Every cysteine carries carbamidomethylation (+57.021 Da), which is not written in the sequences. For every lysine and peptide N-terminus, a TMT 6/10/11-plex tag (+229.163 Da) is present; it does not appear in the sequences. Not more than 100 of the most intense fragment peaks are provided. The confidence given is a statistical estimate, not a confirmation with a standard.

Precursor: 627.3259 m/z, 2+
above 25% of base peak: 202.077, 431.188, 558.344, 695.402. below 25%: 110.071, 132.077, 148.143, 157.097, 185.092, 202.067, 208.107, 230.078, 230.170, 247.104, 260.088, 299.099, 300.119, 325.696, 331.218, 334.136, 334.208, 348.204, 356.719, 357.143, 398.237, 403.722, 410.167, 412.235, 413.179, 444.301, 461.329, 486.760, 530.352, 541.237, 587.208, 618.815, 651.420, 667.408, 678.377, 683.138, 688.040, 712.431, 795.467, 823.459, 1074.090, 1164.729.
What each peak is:
m/z 110.071: imm H
m/z 157.097: int. PS-28
m/z 185.092: int. PS
m/z 230.078: y3-17
m/z 230.170: intact tag
m/z 247.104: y3
m/z 331.218: b1
m/z 334.136: y4
m/z 403.722: b5-17(2+)
m/z 412.235: b5(2+)
m/z 413.179: y5-18
m/z 431.188: y5
m/z 444.301: b2
m/z 530.352: a3
m/z 541.237: y6-18
m/z 558.344: b3
m/z 618.815: precursor-17(2+)
m/z 667.408: a4
m/z 678.377: b4-17
m/z 695.402: b4
m/z 795.467: a5
m/z 823.459: b5
Putative IDs:
1) TLNHQPSNGG (almost certain)
Modifications: only the fixed ones; Share of listed intensity explained: 54%; Bonds covered: 7 of 9; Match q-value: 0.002; Protein match: DinB family protein (EU348_14585, A0A411DPV2); Location: 31-40; Specificity: one end was not made by the enzyme

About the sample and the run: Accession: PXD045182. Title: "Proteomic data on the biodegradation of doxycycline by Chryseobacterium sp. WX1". In terms of species, the sample is from Chryseobacterium sp. P567. Sample conditions: strain: WX1; material: cells; time: 24 h; medium: doxycycline degradation medium. Cleaved with trypsin. Instrument: Orbitrap Exploris 480; fragmentation: HCD.